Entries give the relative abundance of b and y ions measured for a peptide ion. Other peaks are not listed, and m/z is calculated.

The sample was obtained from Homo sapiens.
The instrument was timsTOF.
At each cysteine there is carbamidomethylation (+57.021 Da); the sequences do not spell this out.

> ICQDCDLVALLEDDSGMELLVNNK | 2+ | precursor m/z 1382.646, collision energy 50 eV
474.267 70 y4
517.208 100 b4
587.351 49 y5
829.478 53 y7
905.349 70 b7
1004.418 52 b8

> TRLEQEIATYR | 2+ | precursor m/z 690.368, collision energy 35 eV
258.156 51 b2
338.182 29 y2
500.283 100 b4
510.267 47 y4
623.351 38 y5
628.341 47 b5
757.384 50 b6
870.468 95 b7
880.452 26 y7
941.505 43 b8
1009.495 37 y8
1042.553 36 b9
1122.579 24 y9
1205.616 18 b10

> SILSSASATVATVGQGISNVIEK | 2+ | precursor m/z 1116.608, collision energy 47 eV
389.239 61 y3
401.239 85 b4
488.308 31 y4
559.309 31 b6
602.351 46 y5
646.341 38 b7
689.383 24 y6
717.378 35 b8
802.467 30 y7
818.425 86 b9
859.488 28 y8
917.494 33 b10
987.547 16 y9
988.531 41 b11
1044.568 39 y10
1089.579 56 b12
1143.637 30 y11
1188.647 36 b13
1244.684 49 y12
1245.668 37 b14
1315.722 46 y13
1373.727 20 b15
1515.838 92 y15
1543.833 100 b17
1586.875 25 y16

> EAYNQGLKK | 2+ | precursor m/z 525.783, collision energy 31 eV
275.208 52 y2
364.150 64 b3
445.313 99 y4
573.372 65 y5
606.252 28 b5
687.415 100 y6
776.357 80 b7
850.478 99 y7
904.452 41 b8
921.515 39 y8

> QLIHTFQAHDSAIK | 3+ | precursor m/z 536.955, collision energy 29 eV
242.150 54 b2
335.680 80 y6²⁺
418.266 52 y4
434.737 64 b7²⁺
508.762 73 y9²⁺
533.293 68 y5
538.785 70 b9²⁺
559.285 89 y10²⁺
593.341 42 b5
627.815 61 y11²⁺
639.815 58 b11²⁺
670.352 55 y6
675.333 44 b12²⁺
684.357 73 y12²⁺
731.875 69 b13²⁺
740.409 24 b6
740.899 100 y13²⁺
741.389 70 y7
869.448 70 y8
939.505 35 b8
1016.516 36 y9
1117.564 80 y10
1254.623 22 y11

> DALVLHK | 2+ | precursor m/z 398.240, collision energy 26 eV
284.172 23 y2
300.155 28 b3
397.256 10 y3
399.224 42 b4
496.324 100 y4
609.408 59 y5
680.445 26 y6

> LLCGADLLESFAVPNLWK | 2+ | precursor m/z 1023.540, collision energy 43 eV
333.192 32 y2
387.206 28 b3
444.228 30 b4
515.265 53 b5
630.292 55 b6
657.372 100 y5
743.376 35 b7
756.440 42 y6
827.477 16 y7
856.460 31 b8
974.546 34 y8
985.502 31 b9
1061.578 19 y9
1072.534 23 b10
1190.620 18 y10
1219.603 40 b11
1290.640 27 b12
1303.704 32 y11
1389.708 22 b13
1416.789 19 y12
1531.816 34 y13

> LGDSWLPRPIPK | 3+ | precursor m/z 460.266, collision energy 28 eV
244.166 38 y2
286.140 32 b3
373.172 9 b4
410.774 48 y7²⁺
454.302 58 y4
503.813 40 y8²⁺
511.775 49 b9²⁺
547.329 21 y9²⁺
559.251 47 b5
604.843 28 y10²⁺
610.404 21 y5
633.354 87 y11²⁺
707.456 100 y6
820.540 19 y7
1006.620 33 y8
1022.542 17 b9